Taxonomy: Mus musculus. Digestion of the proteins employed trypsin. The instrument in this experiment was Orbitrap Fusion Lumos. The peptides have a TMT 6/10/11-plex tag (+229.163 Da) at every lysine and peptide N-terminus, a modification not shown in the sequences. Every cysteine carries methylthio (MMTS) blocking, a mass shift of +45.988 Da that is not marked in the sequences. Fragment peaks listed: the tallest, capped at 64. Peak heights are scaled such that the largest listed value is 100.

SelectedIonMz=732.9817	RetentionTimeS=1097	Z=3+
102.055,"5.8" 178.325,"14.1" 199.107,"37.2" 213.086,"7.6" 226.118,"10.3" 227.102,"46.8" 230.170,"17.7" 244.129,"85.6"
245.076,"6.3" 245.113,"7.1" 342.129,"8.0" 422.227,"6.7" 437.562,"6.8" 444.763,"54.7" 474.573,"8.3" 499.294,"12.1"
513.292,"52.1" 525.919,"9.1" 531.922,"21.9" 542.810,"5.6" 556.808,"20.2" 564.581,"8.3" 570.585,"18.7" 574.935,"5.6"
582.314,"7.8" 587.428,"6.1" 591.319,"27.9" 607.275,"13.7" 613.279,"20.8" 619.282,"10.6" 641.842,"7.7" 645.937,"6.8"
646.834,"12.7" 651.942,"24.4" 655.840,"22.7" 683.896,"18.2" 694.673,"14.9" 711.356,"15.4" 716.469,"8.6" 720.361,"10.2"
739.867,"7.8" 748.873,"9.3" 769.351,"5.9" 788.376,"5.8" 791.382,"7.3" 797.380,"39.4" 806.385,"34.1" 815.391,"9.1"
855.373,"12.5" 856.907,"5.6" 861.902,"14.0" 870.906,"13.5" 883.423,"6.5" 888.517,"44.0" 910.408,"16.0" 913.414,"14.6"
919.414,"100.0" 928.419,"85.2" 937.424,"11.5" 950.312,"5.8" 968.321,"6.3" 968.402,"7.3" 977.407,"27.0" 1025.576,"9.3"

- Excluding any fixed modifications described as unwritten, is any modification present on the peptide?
  Yes. What should be reported: phosphorylation on S7.

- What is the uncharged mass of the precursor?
  2195.923 Da, calculated as (m/z − 1.00728) × 3.

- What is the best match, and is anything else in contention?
  KEGDHSS[+79.9663]QEGDEDPE [fairly confident]

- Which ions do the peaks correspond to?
  444.763: b4++ | 513.292: b5++ | 227.102: y2-H2O | 888.517: b4 | 591.319: b7-H3PO4++ | 556.808: b6++ | 230.170: cleaved tag | 1025.576: b5 | 716.469: b2 | 342.129: y3-H2O | 968.402: b13-NH3++ | 245.113: y2 | 587.428: b1 | 102.055: immonium E